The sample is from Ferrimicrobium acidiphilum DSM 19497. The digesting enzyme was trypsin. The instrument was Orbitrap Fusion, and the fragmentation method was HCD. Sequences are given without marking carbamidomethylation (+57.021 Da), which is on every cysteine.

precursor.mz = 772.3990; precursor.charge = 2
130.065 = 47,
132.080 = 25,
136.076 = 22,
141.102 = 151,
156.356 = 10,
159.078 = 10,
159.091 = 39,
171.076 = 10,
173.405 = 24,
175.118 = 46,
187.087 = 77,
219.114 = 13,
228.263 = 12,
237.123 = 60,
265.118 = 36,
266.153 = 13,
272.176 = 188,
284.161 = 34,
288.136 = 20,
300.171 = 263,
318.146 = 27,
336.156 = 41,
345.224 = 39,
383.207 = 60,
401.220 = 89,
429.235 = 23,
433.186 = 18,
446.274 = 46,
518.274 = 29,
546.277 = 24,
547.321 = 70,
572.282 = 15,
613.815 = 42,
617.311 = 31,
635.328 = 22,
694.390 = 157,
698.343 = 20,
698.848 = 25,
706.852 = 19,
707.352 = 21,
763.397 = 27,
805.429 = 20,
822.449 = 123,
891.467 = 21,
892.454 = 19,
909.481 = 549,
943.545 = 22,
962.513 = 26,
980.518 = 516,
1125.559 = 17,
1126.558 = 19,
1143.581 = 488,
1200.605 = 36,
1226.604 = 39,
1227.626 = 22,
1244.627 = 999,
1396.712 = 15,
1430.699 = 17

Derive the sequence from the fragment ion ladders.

At charge 2+, a precursor m/z of 772.3990 gives a neutral mass of 1542.783 Da.

y ions in order from the C-terminus, measured from water plus a proton (19.018):
y1 175.118: +156.100 = R
y3 345.224: +170.106 = a gap (could be A + V, or G + L/I, in either order)
y4 446.274: +101.050 = T
y5 547.321: +101.047 = T
y6 694.390: +147.069 = F
y7 822.449: +128.059 = Q
y8 909.481: +87.032 = S
y9 980.518: +71.037 = A
y10 1143.581: +163.063 = Y
y11 1244.627: +101.046 = T
y12 1430.699: +186.072 = W
Step from the last y ion to MH+: 113.09 = L/I

b-ion series, N-terminus onward, starting at 1.007 (a proton):
b2 300.171: +299.164 = a gap (could be L/I + W, in either order)
b3 401.220: +101.049 = T

Partial sequence: LWTYASQFTT[170.106 Da]R. I and L are not distinguished.

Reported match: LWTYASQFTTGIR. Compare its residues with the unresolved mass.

Gap 170.106 -> GI (170.106)
Total: 1542.783 Da calculated, 1542.783 Da from the precursor.

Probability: 99%
Annotation: 175.118: y(1) +R | 345.224: y(3) +GI | 446.274: y(4) +T | 547.321: y(5) +T | 694.390: y(6) +F | 822.449: y(7) +Q | 909.481: y(8) +S | 980.518: y(9) +A | 1143.581: y(10) +Y | 1244.627: y(11) +T | 1430.699: y(12) +W | 300.171: b(2) +LW | 401.220: b(3) +T | 805.429: y(7)-NH3 | 891.467: y(8)-H2O | 892.454: y(8)-NH3 | 962.513: y(9)-H2O | 1125.559: y(10)-H2O | 1126.558: y(10)-NH3 | 613.815: y(11)-H2O^2 | 706.852: y(12)-H2O^2 | 707.352: y(12)-NH3^2 | 383.207: b(3)-H2O | 546.277: b(4)-H2O | 617.311: b(5)-H2O | 272.176: a(2) | 763.397: parent-H2O^2 | 159.078: int AS | 237.123: int TY-CO | 265.118: int TY | 288.136: int WT | 318.146: int TYA-H2O | 336.156: int TYA | 136.076: imm. Y | 159.091: imm. W